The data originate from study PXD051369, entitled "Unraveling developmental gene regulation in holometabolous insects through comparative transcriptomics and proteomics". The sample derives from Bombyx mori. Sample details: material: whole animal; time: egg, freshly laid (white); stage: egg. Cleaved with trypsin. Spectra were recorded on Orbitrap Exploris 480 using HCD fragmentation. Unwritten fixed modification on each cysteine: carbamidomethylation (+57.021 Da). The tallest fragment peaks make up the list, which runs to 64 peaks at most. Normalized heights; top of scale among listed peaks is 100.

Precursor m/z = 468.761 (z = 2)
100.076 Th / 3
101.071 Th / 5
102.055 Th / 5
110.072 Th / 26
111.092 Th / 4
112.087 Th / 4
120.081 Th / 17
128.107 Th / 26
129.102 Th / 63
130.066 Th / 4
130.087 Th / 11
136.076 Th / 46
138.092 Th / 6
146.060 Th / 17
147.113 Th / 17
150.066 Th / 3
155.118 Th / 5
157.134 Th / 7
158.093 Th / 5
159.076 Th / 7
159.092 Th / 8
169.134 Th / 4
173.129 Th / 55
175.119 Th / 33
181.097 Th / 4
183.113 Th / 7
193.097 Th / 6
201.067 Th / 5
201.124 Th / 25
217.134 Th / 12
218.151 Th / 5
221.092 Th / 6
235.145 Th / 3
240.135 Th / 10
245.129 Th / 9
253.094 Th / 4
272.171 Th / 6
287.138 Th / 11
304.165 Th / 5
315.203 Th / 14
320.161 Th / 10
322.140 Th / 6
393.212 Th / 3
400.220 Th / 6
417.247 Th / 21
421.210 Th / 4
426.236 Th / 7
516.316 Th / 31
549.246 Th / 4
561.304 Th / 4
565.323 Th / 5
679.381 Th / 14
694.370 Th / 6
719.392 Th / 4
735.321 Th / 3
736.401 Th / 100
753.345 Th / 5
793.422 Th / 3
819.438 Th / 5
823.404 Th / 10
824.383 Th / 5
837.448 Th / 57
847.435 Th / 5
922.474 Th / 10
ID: VTGYVIER
Match confidence: 99%
Mods: none | Chemical formula: C42H69N11O13 | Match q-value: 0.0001
Labelled peaks: 175.119 y1; 304.165 y2; 417.247 y3; 516.316 y4; 679.381 y5; 736.401 y6; 837.448 y7; 201.124 b2; 421.210 b4; 158.093 y1-NH3; 287.138 y2-NH3; 400.220 y3-NH3; 819.438 y7-H2O; 183.113 b2-H2O; 240.135 b3-H2O; 173.129 a2; 393.212 a4; 159.076 TG internal; 193.097 GY-CO internal; 221.092 GY internal; 320.161 GYV internal; 322.140 TGY internal; 102.055 E immonium; 112.087 R-NH3 immonium; 136.076 Y immonium